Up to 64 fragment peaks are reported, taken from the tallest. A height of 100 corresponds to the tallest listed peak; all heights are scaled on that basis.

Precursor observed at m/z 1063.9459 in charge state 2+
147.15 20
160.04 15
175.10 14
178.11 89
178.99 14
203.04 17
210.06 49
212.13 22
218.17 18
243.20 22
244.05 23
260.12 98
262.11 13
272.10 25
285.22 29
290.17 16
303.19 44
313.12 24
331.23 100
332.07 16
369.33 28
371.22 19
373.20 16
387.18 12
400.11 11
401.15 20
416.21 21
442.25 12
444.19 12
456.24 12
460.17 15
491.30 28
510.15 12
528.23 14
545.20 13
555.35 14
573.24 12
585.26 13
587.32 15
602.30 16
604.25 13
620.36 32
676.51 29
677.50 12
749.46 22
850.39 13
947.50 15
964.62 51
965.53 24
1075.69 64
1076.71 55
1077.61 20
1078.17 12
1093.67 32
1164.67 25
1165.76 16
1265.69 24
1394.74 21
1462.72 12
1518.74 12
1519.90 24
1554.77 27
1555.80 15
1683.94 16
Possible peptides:
1. SDGAIEC[Carbamidomethyl]ETAENTEEC[Carbamidomethyl]IAK | confident, 99%
Modifications: carbamidomethylation on C7 and carbamidomethylation on C16; Chemical formula: C83H135N23O38S2; Share of listed intensity explained: 49%; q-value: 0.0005; Precursor neutral mass: 2125.877 Da; Stretches of unproven order: S1-D2, A4-I5, C16-I17
Labelled peaks:
147.15 20 y(1)+
160.04 15 n/a
175.10 14 a(2)+
178.11 89 n/a
178.99 14 n/a
203.04 17 b(2)+
210.06 49 n/a
212.13 22 n/a
218.17 18 y(2)+
243.20 22 n/a
244.05 23 n/a
260.12 98 b(3)+
262.11 13 n/a
272.10 25 n/a
285.22 29 n/a
290.17 16 n/a
303.19 44 a(4)+
313.12 24 b(4)-H2O+
331.23 100 b(4)+ or y(3)+
332.07 16 n/a
369.33 28 n/a
371.22 19 n/a
373.20 16 n/a
387.18 12 n/a
400.11 11 n/a
401.15 20 n/a
416.21 21 a(5)+
442.25 12 n/a
444.19 12 b(5)+
456.24 12 n/a
460.17 15 n/a
491.30 28 y(4)+
510.15 12 n/a
528.23 14 n/a
545.20 13 n/a
555.35 14 b(6)-H2O+
573.24 12 b(6)+
585.26 13 n/a
587.32 15 n/a
602.30 16 y(5)-H2O+
604.25 13 n/a
620.36 32 y(5)+
676.51 29 n/a
677.50 12 n/a
749.46 22 y(6)+
850.39 13 y(7)+
947.50 15 y(8)-NH3+
964.62 51 y(8)+
965.53 24 y(8)+ 13C
1075.69 64 n/a
1076.71 55 n/a
1077.61 20 n/a
1078.17 12 n/a
1093.67 32 y(9)+
1164.67 25 y(10)+
1165.76 16 y(10)+ 13C
1265.69 24 y(11)+
1394.74 21 y(12)+
1462.72 12 n/a
1518.74 12 n/a
1519.90 24 n/a
1554.77 27 y(13)+
1555.80 15 y(13)+ 13C
1683.94 16 y(14)+

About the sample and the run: Cleaved with trypsin. Fragmentation type: HCD. Fragment masses are of low resolution, good to about 0.5 m/z.